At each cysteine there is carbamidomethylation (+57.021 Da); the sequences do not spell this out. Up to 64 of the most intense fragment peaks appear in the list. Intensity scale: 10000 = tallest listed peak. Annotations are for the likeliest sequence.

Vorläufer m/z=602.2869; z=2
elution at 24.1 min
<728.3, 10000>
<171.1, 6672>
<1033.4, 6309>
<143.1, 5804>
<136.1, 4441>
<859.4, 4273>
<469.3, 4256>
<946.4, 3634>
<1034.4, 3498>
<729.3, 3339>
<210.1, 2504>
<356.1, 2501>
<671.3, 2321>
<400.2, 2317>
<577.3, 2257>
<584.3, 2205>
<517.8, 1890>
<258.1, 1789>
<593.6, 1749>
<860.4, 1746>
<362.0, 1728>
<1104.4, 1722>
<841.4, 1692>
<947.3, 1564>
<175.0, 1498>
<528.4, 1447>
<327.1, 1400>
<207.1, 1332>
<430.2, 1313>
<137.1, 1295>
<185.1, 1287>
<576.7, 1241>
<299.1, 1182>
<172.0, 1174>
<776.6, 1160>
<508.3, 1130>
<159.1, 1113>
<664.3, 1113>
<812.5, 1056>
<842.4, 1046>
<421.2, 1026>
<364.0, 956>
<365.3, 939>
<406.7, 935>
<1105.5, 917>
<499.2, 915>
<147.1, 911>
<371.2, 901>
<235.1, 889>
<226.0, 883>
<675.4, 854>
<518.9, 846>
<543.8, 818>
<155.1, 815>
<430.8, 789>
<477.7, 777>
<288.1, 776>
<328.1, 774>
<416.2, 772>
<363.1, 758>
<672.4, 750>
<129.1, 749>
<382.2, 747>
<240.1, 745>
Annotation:
185.1 y1
299.1 y2
356.1 y3
469.3 y4
584.3 y5
671.3 y6
728.3 y7
859.4 y8
430.2 y8++
946.4 y9
1033.4 y10
1104.4 y11
171.1 b2
258.1 b3
841.4 y8-H2O
240.1 b3-H2O
327.1 b4-H2O
143.1 a2
672.4 y6 iso1
729.3 y7 iso1
842.4 y8-H2O iso1
860.4 y8 iso1
947.3 y9 iso1
1034.4 y10 iso1
1105.5 y11 iso1
Putative peptide: VASSMGSDIGNR[+10.0083], probability 0.99
PTMs: a heavy SILAC label on R12 | Chemical formula: C40[13C]6H80N12[15N]4O19S | Explained intensity: 60% | Source protein: RNA-binding protein NAB6 (NAB6, Q03735) | Precursor neutral mass: 1202.559 Da | Order not shown by the fragments: none

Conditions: The sample was taken from Saccharomyces cerevisiae. The study asks whether the conserved aspartic protease Ddi1 helps repair DNA-protein crosslinks in budding yeast. Chromatin from yeast lacking WSS1 and DDI1, complemented with either wild-type DDI1 or the protease-dead ddi1-D220A and treated with hydroxyurea, was compared by SILAC proteomics. The sample: material: chromatin fraction. Digestion was done with trypsin. Instrument and fragmentation method: Orbitrap Fusion, HCD. Fragment tolerance: 0.5 m/z.